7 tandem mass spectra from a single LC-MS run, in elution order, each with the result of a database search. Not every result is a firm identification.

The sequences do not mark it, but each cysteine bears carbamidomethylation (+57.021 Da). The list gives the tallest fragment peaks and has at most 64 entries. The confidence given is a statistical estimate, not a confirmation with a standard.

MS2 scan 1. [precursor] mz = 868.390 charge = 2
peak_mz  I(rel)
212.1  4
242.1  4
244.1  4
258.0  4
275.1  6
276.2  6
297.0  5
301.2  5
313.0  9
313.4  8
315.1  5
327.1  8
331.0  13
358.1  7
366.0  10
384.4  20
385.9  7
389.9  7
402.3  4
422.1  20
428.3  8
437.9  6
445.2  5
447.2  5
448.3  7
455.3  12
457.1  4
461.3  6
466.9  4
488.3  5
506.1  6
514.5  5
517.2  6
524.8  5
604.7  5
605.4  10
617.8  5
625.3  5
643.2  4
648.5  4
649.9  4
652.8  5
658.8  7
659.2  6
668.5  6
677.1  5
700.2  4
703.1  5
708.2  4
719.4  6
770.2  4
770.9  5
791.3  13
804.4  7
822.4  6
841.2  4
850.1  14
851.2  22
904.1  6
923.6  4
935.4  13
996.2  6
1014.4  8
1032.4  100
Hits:
* TAASAASGSPGSGEGSAGGEK (99%)
Order not shown by the fragments: T1-A3, A6-S9, G11-S12, G13-E14, G15-S16, A17-G19, E20-K21
Fragment annotation:
244.1  b3
258.0  y2-18
276.2  y2
313.0  b4-18
315.1  y3-18
331.0  b4
384.4  b5-18
402.3  b5
445.2  a6
455.3  b6-18
461.3  y5
605.4  y7
791.3  y9
935.4  y11
1014.4  y12-18
1032.4  y12

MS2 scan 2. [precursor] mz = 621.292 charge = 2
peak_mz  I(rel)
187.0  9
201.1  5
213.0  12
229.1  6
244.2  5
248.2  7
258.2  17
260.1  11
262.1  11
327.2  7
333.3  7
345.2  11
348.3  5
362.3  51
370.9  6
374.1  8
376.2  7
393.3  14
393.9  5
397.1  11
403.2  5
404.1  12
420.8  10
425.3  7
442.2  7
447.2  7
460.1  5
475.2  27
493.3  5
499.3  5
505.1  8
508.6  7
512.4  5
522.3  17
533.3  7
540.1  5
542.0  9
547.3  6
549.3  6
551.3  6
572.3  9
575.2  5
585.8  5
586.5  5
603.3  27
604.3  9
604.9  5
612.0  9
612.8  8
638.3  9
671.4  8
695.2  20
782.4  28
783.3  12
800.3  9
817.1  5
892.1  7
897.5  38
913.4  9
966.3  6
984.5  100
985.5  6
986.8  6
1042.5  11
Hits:
* SAVSDSGSFAASR (99%)
Order not shown by the fragments: S1-V3, F9-A10, S12-R13
Fragment annotation:
244.2  y2-18
258.2  b3
262.1  y2
327.2  b4-18
333.3  y3
345.2  b4
348.3  y7^2+
442.2  b5-18
460.1  b5
547.3  b6
551.3  y5
604.3  b7
638.3  y6
695.2  y7
782.4  y8
783.3  y8 iso1
897.5  y9
984.5  y10
985.5  y10 iso1

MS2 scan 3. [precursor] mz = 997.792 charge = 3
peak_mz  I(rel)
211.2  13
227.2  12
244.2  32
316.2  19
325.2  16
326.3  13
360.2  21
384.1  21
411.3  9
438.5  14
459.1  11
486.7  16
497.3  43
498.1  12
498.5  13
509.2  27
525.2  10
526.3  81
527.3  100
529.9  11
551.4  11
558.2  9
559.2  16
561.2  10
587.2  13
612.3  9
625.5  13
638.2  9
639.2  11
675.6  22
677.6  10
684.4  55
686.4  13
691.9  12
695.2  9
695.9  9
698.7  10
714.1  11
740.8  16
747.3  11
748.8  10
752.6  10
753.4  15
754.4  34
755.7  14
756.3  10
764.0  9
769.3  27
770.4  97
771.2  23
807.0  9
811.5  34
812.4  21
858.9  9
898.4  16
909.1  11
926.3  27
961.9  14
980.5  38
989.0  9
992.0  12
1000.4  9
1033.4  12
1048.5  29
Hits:
* AVQPHQQQMFGEELPESQDGEQPGPAR as its M+1 isotope (70%)
Fragment annotation:
325.2  y3-18
497.3  y5
625.5  y6
684.4  y13^2+
740.8  y14^2+
754.4  y7
811.5  y8
898.4  y17^2+ or y24^3+
926.3  y9
1033.4  b18^2+
1048.5  b9

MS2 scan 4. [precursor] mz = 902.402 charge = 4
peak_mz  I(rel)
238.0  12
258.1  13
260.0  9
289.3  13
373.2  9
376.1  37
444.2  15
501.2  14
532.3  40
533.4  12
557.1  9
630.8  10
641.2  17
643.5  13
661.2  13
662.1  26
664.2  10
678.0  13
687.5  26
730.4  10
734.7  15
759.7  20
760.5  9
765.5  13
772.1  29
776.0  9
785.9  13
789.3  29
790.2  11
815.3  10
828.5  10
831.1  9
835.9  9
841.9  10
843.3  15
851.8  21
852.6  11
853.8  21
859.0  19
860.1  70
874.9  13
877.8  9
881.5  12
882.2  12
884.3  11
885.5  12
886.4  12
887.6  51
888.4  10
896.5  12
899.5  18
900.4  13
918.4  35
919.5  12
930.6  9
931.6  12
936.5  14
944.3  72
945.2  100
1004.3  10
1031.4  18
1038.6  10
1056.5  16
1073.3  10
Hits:
* MQLDQHQPHVASIGCANPCADDELEQEGVSNR as its M+1 isotope (98%)
Order not shown by the fragments: M1-Q2, D4-C15, P18-E23, S30-R32
Fragment annotation:
238.0  y4^2+
260.0  b2
373.2  b3
376.1  y3
532.3  y5
533.4  y5 iso1
661.2  y6
789.3  y7
790.2  y7 iso1
851.8  b15^2+
860.1  y15^2+
887.6  b16^2+
918.4  y8
919.5  y8 iso1
944.3  b17^2+
1031.4  y9

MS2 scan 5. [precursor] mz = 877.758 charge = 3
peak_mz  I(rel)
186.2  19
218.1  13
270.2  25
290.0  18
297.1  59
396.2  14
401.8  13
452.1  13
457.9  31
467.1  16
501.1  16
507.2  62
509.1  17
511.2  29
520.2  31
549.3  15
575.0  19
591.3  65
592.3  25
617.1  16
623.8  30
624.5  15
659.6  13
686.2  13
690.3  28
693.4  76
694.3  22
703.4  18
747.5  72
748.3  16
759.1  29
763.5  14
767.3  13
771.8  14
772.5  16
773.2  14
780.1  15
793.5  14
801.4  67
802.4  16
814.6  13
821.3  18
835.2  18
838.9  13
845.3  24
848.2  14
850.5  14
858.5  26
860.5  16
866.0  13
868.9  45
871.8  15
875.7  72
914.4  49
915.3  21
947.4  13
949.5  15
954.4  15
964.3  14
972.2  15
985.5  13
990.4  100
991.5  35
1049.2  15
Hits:
* RLPAS[Phospho]PVISNMPAQVDQGVATEDR (95%)
Order not shown by the fragments: R1-L2, P3-V7, S9-N10, P12-Q14, T21-E22, D23-R24
Fragment annotation:
270.2  b2
290.0  y2
457.9  b8^2+
507.2  b5-98
520.2  y4
575.0  b11-98^2+
591.3  y5
592.3  y5 iso1
623.8  b11^2+ or b12-98^2+
690.3  y6
693.4  y13^2+
703.4  b7-98
747.5  y7
748.3  y7 iso1
759.1  y14^2+
771.8  b14^2+
801.4  b7
802.4  b7 iso1
821.3  b15^2+
845.3  p-98^3+
871.8  p-18^3+
875.7  y8
914.4  b8
915.3  b8 iso1
990.4  y9
991.5  y9 iso1

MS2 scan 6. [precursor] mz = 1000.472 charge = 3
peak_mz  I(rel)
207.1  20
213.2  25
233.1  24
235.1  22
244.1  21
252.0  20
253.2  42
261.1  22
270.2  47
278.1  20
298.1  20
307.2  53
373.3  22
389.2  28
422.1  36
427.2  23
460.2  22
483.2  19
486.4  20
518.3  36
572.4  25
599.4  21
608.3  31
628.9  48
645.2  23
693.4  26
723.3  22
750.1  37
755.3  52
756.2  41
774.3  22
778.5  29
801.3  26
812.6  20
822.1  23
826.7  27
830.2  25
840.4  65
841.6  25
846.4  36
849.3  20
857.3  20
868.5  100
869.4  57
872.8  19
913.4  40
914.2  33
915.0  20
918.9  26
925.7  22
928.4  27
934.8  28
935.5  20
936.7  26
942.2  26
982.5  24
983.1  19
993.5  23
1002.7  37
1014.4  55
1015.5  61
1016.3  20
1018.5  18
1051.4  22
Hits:
* LRPPYQIPMCELGSAN[Deamidated]GVTSAFSVDCK as its M+1 isotope (90%)
Order not shown by the fragments: L1-R2, P3-I7, M9-C10, N16-V18, S20-A21, C26-K27
Fragment annotation:
261.1  y4^2+
270.2  b2
307.2  y2
422.1  y3
483.2  b8^2+
599.4  a5
608.3  y5
628.9  b10^2+
693.4  b11^2+
750.1  b12^2+
755.3  y6
778.5  b13^2+
822.1  b14^2+
857.3  b15^2+
868.5  b7
869.4  b7 iso1
913.4  y8
1014.4  y9

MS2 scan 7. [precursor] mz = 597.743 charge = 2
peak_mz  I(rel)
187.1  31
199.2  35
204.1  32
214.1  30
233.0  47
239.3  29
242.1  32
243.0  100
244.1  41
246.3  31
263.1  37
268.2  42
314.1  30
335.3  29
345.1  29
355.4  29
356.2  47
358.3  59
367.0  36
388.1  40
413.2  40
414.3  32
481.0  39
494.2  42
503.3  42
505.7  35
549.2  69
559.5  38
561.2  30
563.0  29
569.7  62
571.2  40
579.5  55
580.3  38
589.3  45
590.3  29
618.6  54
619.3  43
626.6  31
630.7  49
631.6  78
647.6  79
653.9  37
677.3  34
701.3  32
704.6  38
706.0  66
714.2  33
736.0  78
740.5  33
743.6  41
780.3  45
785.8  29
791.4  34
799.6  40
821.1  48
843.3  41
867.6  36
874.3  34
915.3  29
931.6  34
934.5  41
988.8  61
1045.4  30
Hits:
* QDEDEDDSLK as its M+1 isotope (30%)
Fragment annotation:
345.1  a3
706.0  y6
821.1  y7

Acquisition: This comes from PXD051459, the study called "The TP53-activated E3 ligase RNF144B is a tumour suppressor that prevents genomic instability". The sample is from Mus musculus. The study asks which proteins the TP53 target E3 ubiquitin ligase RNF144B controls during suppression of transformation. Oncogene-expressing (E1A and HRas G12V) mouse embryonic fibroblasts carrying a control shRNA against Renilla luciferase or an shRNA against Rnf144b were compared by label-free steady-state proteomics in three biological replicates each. Experimental condition: material: oncogene-expressing (E1A, HRas G12V) mouse embryonic fibroblasts; genotype: Rnf144b knockdown (shRNA); medium: DMEM with 10% FBS. Digestion enzyme: trypsin. Acquisition: HCD on Orbitrap Eclipse. Fragments were measured at unit resolution, so match them within 0.5 m/z.